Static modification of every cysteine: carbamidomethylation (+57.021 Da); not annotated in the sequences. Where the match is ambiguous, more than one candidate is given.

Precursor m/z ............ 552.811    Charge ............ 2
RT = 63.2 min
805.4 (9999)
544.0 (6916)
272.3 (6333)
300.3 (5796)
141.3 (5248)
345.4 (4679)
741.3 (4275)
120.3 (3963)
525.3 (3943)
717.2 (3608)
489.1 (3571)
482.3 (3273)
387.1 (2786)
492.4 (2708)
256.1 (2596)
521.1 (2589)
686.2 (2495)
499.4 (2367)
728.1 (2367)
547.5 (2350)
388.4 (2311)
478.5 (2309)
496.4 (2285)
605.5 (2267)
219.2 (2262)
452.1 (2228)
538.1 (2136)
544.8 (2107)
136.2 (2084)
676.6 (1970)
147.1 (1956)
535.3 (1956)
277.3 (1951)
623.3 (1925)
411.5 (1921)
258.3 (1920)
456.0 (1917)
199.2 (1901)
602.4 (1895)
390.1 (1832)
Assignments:
| m/z | ion |
|---|---|
| 147.1 | y1 |
| 272.3 | a2 |
| 300.3 | b2 |
| 345.4 | y3 |
| 387.1 | b3 |
| 482.3 | b4-H2O |
| 492.4 | y4 |
| 496.4 | y8++ |
| 544.0 | p-H2O++ |
| 605.5 | y5 |
| 805.4 | y7 |
Potential peptides:
1) LWSLLM[Oxidation]PTK | 99%
PTMs: oxidation on M6
Theoretical neutral mass: 1103.6049 Da
Explained intensity: 40%
Cleavages seen: 7 of 8
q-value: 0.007
Protein's organism: Mus musculus
Stretches of unproven order: P7-T8

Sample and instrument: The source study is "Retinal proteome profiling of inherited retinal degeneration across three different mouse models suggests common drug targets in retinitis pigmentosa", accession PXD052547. In terms of species, the sample is from Mus musculus. Sample details: material: retina; genotype: RhoP23H/WT heterozygous; health: retinitis pigmentosa model (autosomal dominant). enzyme=trypsin. For these measurements the instrument was Orbitrap Fusion Lumos and fragmentation was done by HCD. Fragment tolerance: 0.5 m/z.